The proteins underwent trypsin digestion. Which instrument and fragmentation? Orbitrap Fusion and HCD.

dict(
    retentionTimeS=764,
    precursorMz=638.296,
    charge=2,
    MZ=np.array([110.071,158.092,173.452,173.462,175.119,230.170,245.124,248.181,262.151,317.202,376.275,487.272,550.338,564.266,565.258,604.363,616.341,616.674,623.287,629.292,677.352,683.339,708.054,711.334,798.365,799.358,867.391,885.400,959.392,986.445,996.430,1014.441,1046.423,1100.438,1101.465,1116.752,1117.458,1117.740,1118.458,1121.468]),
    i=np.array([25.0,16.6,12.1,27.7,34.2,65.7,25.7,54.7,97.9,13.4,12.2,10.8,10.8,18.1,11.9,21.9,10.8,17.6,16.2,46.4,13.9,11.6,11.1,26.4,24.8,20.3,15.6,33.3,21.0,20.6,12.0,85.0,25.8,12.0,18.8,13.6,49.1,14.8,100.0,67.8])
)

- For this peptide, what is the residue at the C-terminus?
  Residue: arginine (R).

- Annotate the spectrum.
  y1 +R 175.119
y2 +S 262.151
y5 +SSE 565.258
y7 +SF 799.358
y8 +C(+57.02) 959.392
b1 +(+229.16)-S 317.202
b3 +C(+57.02)S 564.266
b4 +F 711.334
b5 +S 798.365
b6 +S 885.400
b7 +E 1014.441
b8 +S 1101.465
y1-17 158.092
y2-17 245.124
b6-18 867.391
b7-18 996.430
a4 683.339
a7 986.445
parent-18^2+ 629.292
cleaved tag 230.170

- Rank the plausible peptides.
  (+229.16)-SC(+57.02)SFSSESR
Match confidence: 99%

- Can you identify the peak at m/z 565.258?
  What appears at m/z 565.258 is y5, namely the last 5 residues (SSESR), charge 1+.

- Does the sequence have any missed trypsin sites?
  None present.